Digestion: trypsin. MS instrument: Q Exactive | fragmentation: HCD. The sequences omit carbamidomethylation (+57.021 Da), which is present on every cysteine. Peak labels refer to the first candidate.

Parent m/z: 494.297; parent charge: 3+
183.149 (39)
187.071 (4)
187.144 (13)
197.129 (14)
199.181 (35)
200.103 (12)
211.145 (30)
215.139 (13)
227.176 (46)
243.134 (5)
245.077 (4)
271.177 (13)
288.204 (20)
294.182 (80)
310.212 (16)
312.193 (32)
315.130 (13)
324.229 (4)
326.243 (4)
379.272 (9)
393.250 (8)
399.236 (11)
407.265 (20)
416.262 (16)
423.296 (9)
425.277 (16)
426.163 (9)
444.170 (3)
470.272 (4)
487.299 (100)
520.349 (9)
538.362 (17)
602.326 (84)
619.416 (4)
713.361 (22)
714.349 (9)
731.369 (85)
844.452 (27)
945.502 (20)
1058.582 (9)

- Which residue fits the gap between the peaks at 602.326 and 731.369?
  The gap amounts to 129.043; the matching residue is glutamate (E) at residue mass 129.043.

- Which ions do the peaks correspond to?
  487.30 y(4)
731.37 y(6)
602.33 y(5)
294.18 int PLT-H2O
227.18 b(2)
183.15 int PL-CO
199.18 a(2)
312.19 int PLT
211.15 int PL
844.45 y(7)
713.36 y(6)-H2O
288.20 y(2)
945.50 y(8)
416.26 y(3)
425.28 int PLTI
310.21 int LVP
197.13 int VP
315.13 int DAQ
187.14 int LT-CO
215.14 int LT
271.18 y(2)-NH3
200.10 int AQ
399.24 y(3)-NH3
1058.58 y(9)
423.30 b(4)
714.35 y(6)-NH3
243.13 int IE
326.24 b(3)
470.27 y(4)-NH3
619.42 b(6)-H2O
245.08 int ED
187.07 int DA
444.17 int EDAQ

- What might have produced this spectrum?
  ILVPLTIEDAQIR, 99%

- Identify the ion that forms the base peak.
  The ion observed at m/z 487.299 is y(4). It represents the last 4 residues (AQIR), charge 1+.

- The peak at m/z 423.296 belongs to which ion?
  That's b(4) at m/z 423.296, in other words the first 4 residues (ILVP), charge 1+.

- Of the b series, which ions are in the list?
  b2, b3 and b4.